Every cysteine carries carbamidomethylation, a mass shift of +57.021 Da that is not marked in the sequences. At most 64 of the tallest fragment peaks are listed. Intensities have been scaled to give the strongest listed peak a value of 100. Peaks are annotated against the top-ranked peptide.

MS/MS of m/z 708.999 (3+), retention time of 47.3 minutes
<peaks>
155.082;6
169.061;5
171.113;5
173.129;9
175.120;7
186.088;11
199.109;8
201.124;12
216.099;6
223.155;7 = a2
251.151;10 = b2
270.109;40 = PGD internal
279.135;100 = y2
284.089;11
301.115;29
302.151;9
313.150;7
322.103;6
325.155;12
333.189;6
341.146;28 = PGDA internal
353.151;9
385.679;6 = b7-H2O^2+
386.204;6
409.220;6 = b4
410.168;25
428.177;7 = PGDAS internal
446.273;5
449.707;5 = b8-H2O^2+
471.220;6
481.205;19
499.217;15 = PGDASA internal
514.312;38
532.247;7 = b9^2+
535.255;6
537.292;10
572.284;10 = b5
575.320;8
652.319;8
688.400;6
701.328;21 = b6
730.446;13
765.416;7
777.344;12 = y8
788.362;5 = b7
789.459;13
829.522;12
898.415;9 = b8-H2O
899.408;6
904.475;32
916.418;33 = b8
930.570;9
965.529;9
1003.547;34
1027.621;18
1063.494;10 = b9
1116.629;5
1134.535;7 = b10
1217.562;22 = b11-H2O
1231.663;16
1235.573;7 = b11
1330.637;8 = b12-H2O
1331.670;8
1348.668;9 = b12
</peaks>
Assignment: HIASYESQFATLPGDASAPY, probability 99%
Chemical formula: C96H137N23O32 | Explained intensity: 45% | Bonds covered: 11 of 19 | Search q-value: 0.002 | Protein match: Elongation factor 1-beta (FUG_LOCUS257877, A0A2H3FTD3) | Position in protein: 59-78 | Species: Gibberella zeae | Cleavage: one end was not made by the enzyme | Residues whose order the peaks leave open: H1-I2, A3-S4, P13-A18, P19-Y20

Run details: Taxonomy: Fusarium graminearum. The sample: extract: stress granule-enriched fraction. The peptides result from digestion with trypsin. The spectra were recorded on Q Exactive.